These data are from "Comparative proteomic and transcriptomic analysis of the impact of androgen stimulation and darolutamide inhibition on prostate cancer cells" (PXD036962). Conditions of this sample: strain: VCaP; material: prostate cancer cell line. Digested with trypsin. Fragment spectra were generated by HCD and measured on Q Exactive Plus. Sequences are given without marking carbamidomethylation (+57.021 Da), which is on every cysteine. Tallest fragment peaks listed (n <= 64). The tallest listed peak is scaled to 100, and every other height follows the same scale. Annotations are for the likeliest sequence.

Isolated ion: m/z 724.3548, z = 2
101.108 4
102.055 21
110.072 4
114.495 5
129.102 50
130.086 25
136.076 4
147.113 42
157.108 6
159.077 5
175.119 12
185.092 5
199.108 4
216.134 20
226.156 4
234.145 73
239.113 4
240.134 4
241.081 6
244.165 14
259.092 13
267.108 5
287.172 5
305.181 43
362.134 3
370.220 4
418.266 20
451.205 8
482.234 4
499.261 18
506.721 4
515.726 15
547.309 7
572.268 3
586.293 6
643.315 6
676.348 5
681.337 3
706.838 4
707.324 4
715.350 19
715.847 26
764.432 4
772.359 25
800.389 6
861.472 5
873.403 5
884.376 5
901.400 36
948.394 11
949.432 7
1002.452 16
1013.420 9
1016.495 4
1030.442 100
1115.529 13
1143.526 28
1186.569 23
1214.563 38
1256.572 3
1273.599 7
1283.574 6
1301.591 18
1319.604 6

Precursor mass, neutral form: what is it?
In daltons, 1446.695, from (m/z − 1.00728) × 2.

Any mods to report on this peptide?
No modification to report.

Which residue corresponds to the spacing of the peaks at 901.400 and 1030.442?
The peaks are 129.042 apart, matching glutamate (E) with residue mass 129.043.

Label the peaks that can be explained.
147.113 y1
234.145 y2
305.181 y3
418.266 y4
547.309 y5
676.348 y6
370.220 b3
499.261 b4
586.293 b5
643.315 b6
772.359 b7
901.400 b8
451.205 b8++
1030.442 b9
515.726 b9++
1143.526 b10
572.268 b10++
1214.563 b11
1301.591 b12
129.102 y1-H2O
130.086 y1-NH3
216.134 y2-H2O
287.172 y3-H2O
1273.599 y12-H2O
482.234 b4-NH3
884.376 b8-NH3
1013.420 b9-NH3
506.721 b9-H2O++
1283.574 b12-H2O
873.403 a8
1002.452 a9
1115.529 a10
1186.569 a11
715.350 precursor-H2O++
715.847 precursor-NH3++
159.077 int. AS
241.081 int. EE-H2O
259.092 int. EE
101.108 imm K
102.055 imm E

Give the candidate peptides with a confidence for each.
{"RNVESGEEELASK": 0.99}

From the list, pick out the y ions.
y1, y2, y3, y4, y5 and y6.

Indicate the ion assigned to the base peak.
m/z 1030.442, ion b9, the first 9 residues (RNVESGEEE), charge 1+.

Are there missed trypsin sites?
Missed cleavages: 1; C-terminal to R1.